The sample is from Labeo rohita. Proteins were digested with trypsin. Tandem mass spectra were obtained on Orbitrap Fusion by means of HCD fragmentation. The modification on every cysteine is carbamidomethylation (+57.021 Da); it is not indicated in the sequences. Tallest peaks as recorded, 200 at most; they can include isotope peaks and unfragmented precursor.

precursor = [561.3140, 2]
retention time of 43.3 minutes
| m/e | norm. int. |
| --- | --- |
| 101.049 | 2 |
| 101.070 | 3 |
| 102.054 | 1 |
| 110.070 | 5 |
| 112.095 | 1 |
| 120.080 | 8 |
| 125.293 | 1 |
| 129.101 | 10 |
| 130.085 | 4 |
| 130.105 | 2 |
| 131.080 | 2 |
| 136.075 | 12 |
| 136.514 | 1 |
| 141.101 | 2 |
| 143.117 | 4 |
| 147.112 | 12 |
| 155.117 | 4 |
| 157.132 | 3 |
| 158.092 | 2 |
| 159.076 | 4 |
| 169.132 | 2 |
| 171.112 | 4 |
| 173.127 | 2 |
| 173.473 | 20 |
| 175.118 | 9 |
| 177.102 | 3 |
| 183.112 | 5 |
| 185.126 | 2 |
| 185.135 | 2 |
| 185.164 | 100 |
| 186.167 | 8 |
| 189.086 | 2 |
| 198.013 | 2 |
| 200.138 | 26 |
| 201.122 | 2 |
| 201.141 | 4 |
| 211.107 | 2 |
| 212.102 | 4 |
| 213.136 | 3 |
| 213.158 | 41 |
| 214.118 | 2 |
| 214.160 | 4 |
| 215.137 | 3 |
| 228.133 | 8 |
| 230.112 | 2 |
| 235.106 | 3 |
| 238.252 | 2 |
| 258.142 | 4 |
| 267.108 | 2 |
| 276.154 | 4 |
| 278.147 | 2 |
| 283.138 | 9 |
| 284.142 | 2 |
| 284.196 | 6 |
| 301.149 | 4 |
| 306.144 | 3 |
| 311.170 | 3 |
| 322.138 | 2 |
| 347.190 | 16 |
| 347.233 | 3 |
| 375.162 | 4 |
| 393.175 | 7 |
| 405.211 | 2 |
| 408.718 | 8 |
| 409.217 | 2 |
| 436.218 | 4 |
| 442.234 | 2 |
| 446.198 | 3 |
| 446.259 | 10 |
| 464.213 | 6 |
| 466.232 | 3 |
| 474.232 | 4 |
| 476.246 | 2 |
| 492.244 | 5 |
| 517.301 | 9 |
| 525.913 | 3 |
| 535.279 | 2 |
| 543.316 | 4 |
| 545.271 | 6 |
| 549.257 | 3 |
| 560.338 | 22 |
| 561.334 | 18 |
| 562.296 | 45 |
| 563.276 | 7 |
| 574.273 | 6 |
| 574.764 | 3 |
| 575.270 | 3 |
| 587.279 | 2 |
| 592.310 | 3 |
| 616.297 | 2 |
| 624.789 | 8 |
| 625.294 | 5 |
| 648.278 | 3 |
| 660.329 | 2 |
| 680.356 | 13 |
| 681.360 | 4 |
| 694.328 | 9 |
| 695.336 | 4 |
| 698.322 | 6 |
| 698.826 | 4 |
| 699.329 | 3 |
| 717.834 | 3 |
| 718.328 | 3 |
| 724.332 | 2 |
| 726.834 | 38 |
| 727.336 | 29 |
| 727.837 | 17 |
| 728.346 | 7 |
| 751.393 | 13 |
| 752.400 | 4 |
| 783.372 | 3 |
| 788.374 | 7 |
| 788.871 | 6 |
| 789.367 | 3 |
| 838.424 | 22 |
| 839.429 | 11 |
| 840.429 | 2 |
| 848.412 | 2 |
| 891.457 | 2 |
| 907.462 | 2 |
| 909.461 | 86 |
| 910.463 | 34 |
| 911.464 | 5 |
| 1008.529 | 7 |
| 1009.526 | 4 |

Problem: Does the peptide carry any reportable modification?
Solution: Modifications to report: none.

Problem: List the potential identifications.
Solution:
- LVASAYAVAEK (99%)

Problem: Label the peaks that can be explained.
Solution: 102.054: imm E, 129.101: y1-H2O, 130.085: y1-NH3, 130.105: y1-H2O M+1, 131.080: internal-AS-CO, 136.075: imm Y, 143.117: internal-VA-CO, 147.112: y1, 159.076: internal-AS, 171.112: internal-VA, 185.164: a2, 186.167: a2 M+1, 212.102: internal-ASA-H2O, 213.158: b2, 214.160: b2 M+1, 230.112: internal-ASA, 235.106: internal-AY, 258.142: y2-H2O, 276.154: y2, 284.196: b3, 306.144: internal-AYA, 322.138: internal-SAY, 347.190: y3, 393.175: internal-ASAY, 405.211: internal-AYAV, 446.259: y4, 680.356: y6, 681.360: y6 M+1, 751.393: y7, 752.400: y7 M+1, 838.424: y8, 839.429: y8 M+1, 840.429: y8 M+2, 891.457: y9-H2O, 909.461: y9, 910.463: y9 M+1, 911.464: y9 M+2, 1008.529: y10, 1009.526: y10 M+1

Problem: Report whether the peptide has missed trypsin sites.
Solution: Zero.

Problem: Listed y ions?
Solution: y1, y2, y3, y4, y6, y7, y8, y9 and y10.

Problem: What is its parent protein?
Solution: 3'(2'),5'-bisphosphate nucleotidase 1 (H4Q32_014517, A0ABQ8LM84), residues 11 to 21; number of other genes with the same peptide: 1.

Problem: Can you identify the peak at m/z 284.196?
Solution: m/z 284.196 corresponds to b3, i.e. the first 3 residues (LVA), charge 1+.